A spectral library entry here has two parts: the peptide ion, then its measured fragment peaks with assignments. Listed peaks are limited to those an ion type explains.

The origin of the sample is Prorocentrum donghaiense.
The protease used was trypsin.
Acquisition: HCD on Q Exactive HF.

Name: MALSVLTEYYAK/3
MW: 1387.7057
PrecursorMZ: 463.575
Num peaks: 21
102.055 14 imm. E
104.053 61 imm. M
129.102 85 y1-H2O
130.086 35 y1-NH3
136.075 100 imm. Y
147.113 70 y1
175.090 43 a2
200.139 13 y2-H2O
201.123 82 y2-NH3
203.084 47 b2
218.150 58 y2
316.168 16 b3
381.212 41 y3
385.190 37 b4-H2O
394.161 27 int. TEY
403.199 14 b4
484.254 16 b5-H2O
544.276 45 y4
673.319 23 y5
774.367 40 y6
869.437 14 y7-H2O
Conf.: 0.99

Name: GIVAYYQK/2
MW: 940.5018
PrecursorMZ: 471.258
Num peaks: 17
101.071 5 imm. Q
129.102 3 y1-H2O
136.075 23 imm. Y
143.118 100 a2
147.113 5 y1
171.112 29 b2
235.107 4 int. AY
257.158 4 y2-H2O
258.144 10 y2-NH3
270.179 3 b3
275.170 14 y2
292.128 8 int. YQ
334.176 3 int. VAY
438.232 13 y3
601.298 11 y4
672.335 18 y5
771.397 11 y6
Conf.: 0.99

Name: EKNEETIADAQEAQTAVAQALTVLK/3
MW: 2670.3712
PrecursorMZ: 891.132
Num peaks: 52
101.071 42 imm. Q
102.055 21 a1
129.102 46 y1-H2O
130.086 18 y1-NH3
147.113 31 y1
171.112 10 int. AV
173.091 17 int. TA
187.071 24 int. AD
187.144 17 int. TI-CO
200.103 62 int. AQ
212.102 17 int. QT-H2O
215.138 11 int. TI
230.112 12 int. QT
240.133 28 b2-H2O
244.092 12 int. NE
258.108 39 int. QE
260.196 36 y2
283.139 18 int. AQT-H2O
301.150 12 int. AQT
315.129 16 int. DAQ
329.144 37 int. AQE
354.175 13 b3-H2O
359.264 20 y3
372.187 11 b3
373.133 10 int. NEE
386.164 14 int. ADAQ
444.174 12 int. DAQE
460.312 49 y4
483.218 10 b4-H2O
501.227 16 b4
573.392 22 y5
612.262 13 b5-H2O
630.271 11 b5
644.432 36 y6
713.306 13 b6-H2O
731.317 10 b6
755.461 11 y7-NH3
772.491 34 y7
826.385 18 b7-H2O
843.530 100 y8
844.388 15 b7
897.426 11 b8-H2O
915.433 15 b8
942.598 87 y9
1013.637 61 y10
1030.472 22 b9
1101.495 10 b10
1114.684 66 y11
1225.718 12 y12-NH3
1242.747 27 y12
1313.764 17 y13
1442.809 10 y14
Conf.: 0.99

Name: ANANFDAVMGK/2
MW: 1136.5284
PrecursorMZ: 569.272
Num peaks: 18
104.053 8 imm. M
120.081 9 imm. F
129.102 24 y1-H2O
130.087 8 y1-NH3
147.113 18 y1
158.092 23 a2
169.060 39 b2-NH3
186.087 100 b2
204.134 43 y2
257.124 8 b3
334.138 5 int. FDA
335.175 43 y3
434.243 19 y4
505.278 23 y5
620.301 10 y6
767.371 20 y7
881.405 6 y8
952.458 7 y9
Conf.: 0.99